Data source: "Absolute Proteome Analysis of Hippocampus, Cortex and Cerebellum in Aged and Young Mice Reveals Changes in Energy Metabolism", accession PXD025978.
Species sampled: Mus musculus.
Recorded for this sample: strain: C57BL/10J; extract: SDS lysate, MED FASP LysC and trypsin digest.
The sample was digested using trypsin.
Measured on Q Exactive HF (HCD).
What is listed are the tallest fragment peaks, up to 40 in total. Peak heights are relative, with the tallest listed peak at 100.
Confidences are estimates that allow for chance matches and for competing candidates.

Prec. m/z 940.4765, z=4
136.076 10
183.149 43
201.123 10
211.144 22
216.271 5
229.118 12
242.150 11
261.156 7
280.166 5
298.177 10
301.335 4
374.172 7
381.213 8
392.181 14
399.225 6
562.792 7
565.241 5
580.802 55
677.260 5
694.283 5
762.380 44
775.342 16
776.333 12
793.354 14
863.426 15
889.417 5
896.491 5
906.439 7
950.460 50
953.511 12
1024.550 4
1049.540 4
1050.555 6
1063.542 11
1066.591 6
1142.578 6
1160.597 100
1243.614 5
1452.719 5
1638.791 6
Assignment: EVYMGNVIQGGEGQAPTRQATLGAGLPISTPCTTVNK
Estimated probability: 0.90
Not ruled out: -
Formula: C160H264N46O54S2
Monoisotopic mass: 3757.8767 Da
Precursor error: +0.0 ppm
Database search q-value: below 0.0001
Neutral mass: 3757.877 Da
Labelled peaks:
y2+	261.16
y7+	762.38
y8+	863.43
y9+	950.46
y10+	1063.54
y11+	1160.60
y11++	580.80
b2+	229.12
b3+	392.18
b6+	694.28
b7+	793.35
b8+	906.44
b25++	1243.61
y11-H2O+	1142.58
b3-H2O+	374.17
b6-NH3+	677.26
b7-H2O+	775.34
b7-NH3+	776.33
b8-NH3+	889.42
a2+	201.12
LP-CO internal	183.15
LP internal	211.14
IQ internal	242.15
PIS-H2O internal	280.17
PIS internal	298.18
PIST internal	399.23
imm Y	136.08